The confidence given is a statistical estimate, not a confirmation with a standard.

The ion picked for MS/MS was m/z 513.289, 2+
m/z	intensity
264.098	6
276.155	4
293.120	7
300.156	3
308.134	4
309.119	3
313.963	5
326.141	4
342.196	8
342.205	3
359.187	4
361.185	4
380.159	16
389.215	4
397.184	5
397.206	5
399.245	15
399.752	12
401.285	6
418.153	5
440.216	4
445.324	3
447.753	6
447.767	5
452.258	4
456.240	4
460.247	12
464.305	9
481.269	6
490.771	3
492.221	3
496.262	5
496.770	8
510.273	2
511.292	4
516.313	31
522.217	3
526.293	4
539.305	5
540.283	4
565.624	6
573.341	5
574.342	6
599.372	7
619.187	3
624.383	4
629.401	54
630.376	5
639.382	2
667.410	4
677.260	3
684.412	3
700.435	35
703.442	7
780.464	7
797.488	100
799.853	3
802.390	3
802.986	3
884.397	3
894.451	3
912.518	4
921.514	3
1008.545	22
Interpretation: NNPALDILR
Est. probability: 0.99
Intensity explained: 55%
Cleavages seen: 5 of 8
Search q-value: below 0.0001
Neutral mass: 1024.563 Da
Order taken from the database: I7-R9
Fragment annotation: 300.156 int(ALD), 308.134 b3-H2O, 309.119 b3-NH3, 326.141 b3, 342.205 y6-NH3^2+, 380.159 b4-NH3, 397.184 b4, 397.206 int(PALD), 399.245 y7^2+, 401.285 y3, 447.753 y8-NH3^2+, 510.273 b5, 516.313 y4, 629.401 y5, 700.435 y6, 780.464 y7-NH3, 797.488 y7

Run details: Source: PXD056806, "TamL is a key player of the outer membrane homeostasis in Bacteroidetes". Sampled organism(s): Flavobacterium johnsoniae. Experimental condition: medium: CYE medium. Proteolysis: trypsin. MS used: timsTOF Pro.